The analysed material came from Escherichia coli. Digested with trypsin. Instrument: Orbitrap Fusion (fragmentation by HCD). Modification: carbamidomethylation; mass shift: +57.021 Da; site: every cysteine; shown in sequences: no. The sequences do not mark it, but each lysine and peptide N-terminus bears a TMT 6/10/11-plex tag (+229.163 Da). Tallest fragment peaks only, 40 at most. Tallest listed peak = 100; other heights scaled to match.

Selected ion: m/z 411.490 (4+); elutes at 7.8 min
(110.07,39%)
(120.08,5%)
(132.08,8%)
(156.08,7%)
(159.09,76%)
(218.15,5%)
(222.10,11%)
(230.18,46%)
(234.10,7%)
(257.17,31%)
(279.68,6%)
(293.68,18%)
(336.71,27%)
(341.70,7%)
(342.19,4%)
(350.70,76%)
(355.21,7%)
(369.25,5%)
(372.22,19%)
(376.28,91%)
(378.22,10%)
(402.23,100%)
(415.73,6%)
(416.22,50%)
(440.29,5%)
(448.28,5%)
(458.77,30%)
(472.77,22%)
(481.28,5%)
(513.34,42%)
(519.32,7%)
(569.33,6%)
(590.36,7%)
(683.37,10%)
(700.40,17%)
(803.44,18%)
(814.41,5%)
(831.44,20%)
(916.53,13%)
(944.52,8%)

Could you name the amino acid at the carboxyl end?
K = lysine.

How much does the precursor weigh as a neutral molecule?
First m/z − 1.00728, then × 4: 1641.931 Da.

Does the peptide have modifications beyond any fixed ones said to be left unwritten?
No modifications to list.

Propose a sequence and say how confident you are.
RAENMLWHK - very high

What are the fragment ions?
m/z 110.07: H immonium
m/z 159.09: W immonium
m/z 257.17: y2++
m/z 293.68: b3++
m/z 341.70: b4-H2O++
m/z 342.19: b4-NH3++
m/z 350.70: b4++
m/z 376.28: y1
m/z 416.22: b5++
m/z 440.29: b2-NH3
m/z 472.77: b6++
m/z 513.34: y2
m/z 569.33: b3-NH3
m/z 683.37: b4-NH3
m/z 700.40: b4
m/z 803.44: a5
m/z 814.41: b5-NH3
m/z 831.44: b5
m/z 916.53: a6
m/z 944.52: b6

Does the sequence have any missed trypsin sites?
1 altogether: after R1.